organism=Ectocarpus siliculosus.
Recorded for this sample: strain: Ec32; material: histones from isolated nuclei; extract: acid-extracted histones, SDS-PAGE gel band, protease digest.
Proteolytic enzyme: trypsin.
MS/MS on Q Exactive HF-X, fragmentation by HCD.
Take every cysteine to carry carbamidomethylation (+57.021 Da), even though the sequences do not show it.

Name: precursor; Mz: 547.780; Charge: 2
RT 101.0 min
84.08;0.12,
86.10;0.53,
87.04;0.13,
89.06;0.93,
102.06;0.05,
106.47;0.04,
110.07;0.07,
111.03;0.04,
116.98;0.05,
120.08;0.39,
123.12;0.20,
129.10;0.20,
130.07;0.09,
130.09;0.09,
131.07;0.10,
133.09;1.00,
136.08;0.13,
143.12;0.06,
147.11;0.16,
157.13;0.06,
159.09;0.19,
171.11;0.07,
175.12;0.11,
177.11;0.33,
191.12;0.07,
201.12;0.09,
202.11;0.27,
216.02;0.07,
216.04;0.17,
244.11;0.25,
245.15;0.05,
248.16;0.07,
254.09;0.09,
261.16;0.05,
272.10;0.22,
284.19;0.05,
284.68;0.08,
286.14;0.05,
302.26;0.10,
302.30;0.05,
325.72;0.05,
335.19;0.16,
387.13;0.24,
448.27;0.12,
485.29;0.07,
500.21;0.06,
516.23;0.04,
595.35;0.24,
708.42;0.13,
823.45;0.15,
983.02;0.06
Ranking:
* (fo)-GWDLFLSTK (probable)
Modified residues: formylation on the N-terminus; Monoisotopic mass: 1093.5444 Da; Observed mass: 1093.545 Da; Order not shown by the fragments: G1-W2
Ions assigned: imm L/I 86.10; imm F 120.08; a2 244.11; y5 595.35; b3 387.13; b2 272.10; y1-H2O 129.10; imm W 159.09; y1 147.11; y3 335.19; y7 823.45; y6 708.42; imm K-NH3 84.08; y4 448.27; y1-NH3 130.09; b2-H2O 254.09; y2 248.16; b4 500.21